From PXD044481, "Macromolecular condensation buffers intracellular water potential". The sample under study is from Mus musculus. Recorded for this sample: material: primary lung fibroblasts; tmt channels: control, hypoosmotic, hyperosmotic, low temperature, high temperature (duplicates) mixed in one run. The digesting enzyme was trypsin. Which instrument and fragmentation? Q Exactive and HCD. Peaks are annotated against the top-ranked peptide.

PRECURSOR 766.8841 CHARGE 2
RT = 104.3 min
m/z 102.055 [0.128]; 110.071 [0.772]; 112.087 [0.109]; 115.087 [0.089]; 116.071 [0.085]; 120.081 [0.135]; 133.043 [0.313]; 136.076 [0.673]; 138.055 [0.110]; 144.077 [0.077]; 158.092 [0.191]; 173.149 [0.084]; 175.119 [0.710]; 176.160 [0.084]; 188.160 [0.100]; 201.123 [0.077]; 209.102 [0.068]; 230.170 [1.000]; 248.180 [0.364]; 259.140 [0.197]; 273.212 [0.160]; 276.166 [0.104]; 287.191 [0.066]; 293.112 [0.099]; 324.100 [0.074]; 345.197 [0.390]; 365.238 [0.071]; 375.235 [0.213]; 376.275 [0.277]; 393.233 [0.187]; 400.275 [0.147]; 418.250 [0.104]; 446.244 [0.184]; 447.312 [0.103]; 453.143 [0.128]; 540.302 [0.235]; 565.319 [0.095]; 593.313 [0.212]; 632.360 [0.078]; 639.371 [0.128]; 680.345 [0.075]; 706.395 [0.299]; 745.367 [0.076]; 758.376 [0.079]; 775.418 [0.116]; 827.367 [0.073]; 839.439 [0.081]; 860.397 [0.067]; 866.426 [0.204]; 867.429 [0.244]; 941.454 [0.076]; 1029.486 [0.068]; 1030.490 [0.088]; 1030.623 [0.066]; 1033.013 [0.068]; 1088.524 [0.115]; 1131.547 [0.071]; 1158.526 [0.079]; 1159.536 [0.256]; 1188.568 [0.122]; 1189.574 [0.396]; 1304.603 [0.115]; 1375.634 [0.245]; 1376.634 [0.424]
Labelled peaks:
  175.119 y1
  276.166 y2
  375.235 y3
  827.367 y6
  1188.568 y9
  345.197 b1
  446.244 b2
  593.313 b3
  706.395 b4
  866.426 b5
  1029.486 b6
  1158.526 b7
  158.092 y1-NH3
  259.140 y2-NH3
  418.250 a2
  565.319 a3
  758.376 precursor-NH3++
  453.143 internal-C(+57.02)YE
  102.055 E immonium
  112.087 R-NH3 immonium
  120.081 F immonium
  133.043 C(cam) immonium
  136.076 Y immonium
  230.170 intact tag
  1030.490 b6 iso1
Proposed sequence: (+229.16)-DTFLC(+57.02)YEVTR 99%
Formula: C65[13C]4H106N15[15N]O21S | Matched intensity: 49% | Bonds covered: 9 of 9 | Neutral mass: 1531.754 Da